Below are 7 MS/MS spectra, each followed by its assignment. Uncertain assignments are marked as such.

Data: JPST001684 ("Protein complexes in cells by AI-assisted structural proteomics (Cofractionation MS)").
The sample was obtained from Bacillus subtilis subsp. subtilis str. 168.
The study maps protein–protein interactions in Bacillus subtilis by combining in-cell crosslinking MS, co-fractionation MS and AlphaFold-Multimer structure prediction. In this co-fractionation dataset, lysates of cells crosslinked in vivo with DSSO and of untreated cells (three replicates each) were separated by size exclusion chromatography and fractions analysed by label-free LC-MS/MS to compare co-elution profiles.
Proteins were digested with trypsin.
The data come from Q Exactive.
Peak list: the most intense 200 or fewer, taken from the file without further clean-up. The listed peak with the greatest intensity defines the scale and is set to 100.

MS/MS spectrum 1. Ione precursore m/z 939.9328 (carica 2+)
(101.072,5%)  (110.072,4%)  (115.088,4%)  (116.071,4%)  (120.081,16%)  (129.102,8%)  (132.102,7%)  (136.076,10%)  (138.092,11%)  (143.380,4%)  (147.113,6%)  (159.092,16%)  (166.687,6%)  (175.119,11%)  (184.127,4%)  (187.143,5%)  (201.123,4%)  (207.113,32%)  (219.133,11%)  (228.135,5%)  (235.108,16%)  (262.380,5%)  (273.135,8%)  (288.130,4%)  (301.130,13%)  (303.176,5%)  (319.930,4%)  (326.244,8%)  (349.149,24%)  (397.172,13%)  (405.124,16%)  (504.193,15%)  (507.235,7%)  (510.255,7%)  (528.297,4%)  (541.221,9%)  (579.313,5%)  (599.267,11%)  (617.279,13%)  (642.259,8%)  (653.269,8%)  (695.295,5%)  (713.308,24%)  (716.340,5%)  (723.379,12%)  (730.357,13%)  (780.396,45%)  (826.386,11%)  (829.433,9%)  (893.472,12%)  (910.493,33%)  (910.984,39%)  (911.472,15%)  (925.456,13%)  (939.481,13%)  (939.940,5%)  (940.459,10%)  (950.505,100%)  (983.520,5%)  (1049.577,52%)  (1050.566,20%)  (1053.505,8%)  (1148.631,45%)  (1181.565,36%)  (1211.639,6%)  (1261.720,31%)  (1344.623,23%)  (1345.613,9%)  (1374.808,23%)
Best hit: not identified
Precursor neutral mass: 1877.851 Da

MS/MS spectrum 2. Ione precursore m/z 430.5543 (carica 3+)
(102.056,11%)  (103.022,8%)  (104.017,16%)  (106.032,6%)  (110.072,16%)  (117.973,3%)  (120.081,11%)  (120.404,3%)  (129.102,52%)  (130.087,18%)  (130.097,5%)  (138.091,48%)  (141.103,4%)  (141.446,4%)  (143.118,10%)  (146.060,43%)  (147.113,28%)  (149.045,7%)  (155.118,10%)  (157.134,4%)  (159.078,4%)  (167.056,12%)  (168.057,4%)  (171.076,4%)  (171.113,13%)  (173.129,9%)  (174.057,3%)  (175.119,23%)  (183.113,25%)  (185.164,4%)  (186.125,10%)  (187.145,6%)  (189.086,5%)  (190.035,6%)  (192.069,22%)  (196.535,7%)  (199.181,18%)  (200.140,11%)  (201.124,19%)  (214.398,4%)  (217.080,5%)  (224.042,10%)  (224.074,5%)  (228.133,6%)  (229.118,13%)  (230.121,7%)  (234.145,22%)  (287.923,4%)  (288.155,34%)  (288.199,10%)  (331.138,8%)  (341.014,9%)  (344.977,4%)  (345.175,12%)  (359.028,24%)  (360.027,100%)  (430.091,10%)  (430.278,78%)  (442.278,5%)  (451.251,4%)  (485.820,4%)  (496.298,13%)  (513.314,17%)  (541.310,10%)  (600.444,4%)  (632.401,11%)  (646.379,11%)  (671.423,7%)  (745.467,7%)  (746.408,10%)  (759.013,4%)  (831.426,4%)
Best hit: unknown
Precursor neutral mass: 1288.641 Da

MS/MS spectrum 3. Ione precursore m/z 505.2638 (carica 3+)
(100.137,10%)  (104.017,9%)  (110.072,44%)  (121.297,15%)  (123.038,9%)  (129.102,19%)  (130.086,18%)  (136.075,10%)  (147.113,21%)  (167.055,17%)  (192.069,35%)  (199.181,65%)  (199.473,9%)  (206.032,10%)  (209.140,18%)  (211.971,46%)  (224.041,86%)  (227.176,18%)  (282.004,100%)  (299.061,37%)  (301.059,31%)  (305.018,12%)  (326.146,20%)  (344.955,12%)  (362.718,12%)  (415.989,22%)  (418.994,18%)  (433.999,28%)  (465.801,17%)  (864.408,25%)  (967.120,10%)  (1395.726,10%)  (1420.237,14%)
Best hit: unknown
Precursor neutral mass: 1512.770 Da

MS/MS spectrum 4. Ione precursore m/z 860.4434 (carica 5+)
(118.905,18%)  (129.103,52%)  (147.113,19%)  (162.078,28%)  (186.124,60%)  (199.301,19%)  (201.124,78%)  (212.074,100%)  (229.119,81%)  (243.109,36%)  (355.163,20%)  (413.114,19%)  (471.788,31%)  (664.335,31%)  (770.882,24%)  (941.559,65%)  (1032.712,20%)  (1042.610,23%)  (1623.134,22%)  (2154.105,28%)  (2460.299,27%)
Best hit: not identified
Precursor neutral mass: 4297.181 Da

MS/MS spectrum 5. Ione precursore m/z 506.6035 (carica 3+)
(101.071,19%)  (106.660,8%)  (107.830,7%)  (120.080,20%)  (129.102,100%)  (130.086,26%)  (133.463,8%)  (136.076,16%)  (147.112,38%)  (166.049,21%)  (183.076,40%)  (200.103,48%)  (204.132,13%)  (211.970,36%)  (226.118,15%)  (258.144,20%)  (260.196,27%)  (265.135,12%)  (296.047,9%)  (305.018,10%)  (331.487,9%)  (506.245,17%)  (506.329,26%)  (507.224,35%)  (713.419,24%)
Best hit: unassigned
Precursor neutral mass: 1516.789 Da

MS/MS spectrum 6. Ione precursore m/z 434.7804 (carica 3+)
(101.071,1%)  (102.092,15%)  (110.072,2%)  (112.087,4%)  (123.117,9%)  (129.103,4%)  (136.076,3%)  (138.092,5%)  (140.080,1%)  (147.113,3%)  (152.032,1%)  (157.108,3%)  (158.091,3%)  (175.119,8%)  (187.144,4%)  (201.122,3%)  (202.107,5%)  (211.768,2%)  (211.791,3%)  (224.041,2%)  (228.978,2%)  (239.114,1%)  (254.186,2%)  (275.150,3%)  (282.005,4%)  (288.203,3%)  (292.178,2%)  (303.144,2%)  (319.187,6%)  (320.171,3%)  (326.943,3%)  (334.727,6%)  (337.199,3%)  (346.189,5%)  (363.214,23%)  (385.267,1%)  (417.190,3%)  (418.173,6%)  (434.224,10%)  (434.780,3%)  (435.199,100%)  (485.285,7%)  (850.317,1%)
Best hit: none found
Precursor neutral mass: 1301.319 Da

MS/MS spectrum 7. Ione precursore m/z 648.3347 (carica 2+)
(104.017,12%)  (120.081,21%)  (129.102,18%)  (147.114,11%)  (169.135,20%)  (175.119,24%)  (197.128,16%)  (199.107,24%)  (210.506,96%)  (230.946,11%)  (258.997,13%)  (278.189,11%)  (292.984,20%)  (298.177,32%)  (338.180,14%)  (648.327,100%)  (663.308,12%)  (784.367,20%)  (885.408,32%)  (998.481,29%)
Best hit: unassigned
Precursor neutral mass: 1294.655 Da